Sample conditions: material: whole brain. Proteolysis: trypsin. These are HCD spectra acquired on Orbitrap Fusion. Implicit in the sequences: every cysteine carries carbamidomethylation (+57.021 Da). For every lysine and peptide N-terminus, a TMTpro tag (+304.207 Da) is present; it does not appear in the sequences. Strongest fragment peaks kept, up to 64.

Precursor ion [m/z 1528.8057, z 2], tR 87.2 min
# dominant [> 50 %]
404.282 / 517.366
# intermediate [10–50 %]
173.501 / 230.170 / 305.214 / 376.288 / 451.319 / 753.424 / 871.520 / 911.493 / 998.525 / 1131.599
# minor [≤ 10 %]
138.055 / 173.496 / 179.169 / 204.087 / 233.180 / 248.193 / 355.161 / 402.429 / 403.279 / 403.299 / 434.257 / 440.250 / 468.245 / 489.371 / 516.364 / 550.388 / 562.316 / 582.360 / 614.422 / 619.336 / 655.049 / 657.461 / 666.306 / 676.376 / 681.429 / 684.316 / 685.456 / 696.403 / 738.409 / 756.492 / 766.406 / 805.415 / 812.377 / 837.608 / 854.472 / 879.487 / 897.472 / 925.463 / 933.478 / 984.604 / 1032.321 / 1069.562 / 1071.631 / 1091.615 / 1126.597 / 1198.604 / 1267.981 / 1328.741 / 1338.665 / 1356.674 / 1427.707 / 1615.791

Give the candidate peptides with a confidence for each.
VIPAADLSEQISTAGTEASGTGNMK
Certainty: 0.99
Alternatives: none in contention

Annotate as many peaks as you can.
451.319  y1
582.360  y2
696.403  y3
753.424  y4
854.472  y5
911.493  y6
998.525  y7
1069.562  y8
1198.604  y9
1356.674  y11
1427.707  y12
1615.791  y14
404.282  b1
517.366  b2
614.422  b3
685.456  b4
756.492  b5
871.520  b6
984.604  b7
1071.631  b8
1328.741  b10
1338.665  y11-H2O
376.288  a1
489.371  a2
657.461  a4
355.161  int PAAD
468.245  int PAADL
305.214  intact tag

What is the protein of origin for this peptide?
Glycogen phosphorylase, muscle form (Pygm, P09812), residues 657 to 681 (not unique: other genes encoding it, 1).

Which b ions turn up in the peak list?
b1, b2, b3, b4, b5, b6, b7, b8 and b10.

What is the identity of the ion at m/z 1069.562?
m/z 1069.562 = y8; the last 8 residues (ASGTGNMK), charge 1+.